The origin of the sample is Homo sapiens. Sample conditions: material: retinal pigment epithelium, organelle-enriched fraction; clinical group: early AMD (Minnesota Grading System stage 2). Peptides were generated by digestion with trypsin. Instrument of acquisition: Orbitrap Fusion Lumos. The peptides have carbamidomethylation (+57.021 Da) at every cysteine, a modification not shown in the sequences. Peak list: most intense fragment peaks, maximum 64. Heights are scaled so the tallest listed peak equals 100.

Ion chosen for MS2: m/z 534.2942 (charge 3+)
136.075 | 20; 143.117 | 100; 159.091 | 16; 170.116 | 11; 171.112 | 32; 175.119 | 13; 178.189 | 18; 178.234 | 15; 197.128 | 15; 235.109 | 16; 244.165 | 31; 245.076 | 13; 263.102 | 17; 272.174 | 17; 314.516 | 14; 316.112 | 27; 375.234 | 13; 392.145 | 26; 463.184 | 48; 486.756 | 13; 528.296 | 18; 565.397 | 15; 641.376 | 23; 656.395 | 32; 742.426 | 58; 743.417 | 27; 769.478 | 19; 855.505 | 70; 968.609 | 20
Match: AVFDEAILTIFHPK
Conf.: 99%
Elemental formula: C77H117N17O20
Theoretical neutral mass: 1599.8661 Da
Share of listed intensity explained: 63%
Species: Homo sapiens
Order not fixed by the main ion series: A1-V2, F3-I7, F11-H12, P13-K14
Annotated peaks: 244.165 [y2], 528.296 [y4], 641.376 [y5], 742.426 [y6], 855.505 [y7], 171.112 [b2], 143.117 [a2], 235.109 [internal FD-CO], 245.076 [internal DE], 263.102 [internal FD], 316.112 [internal DEA], 392.145 [internal FDE], 463.184 [internal FDEA]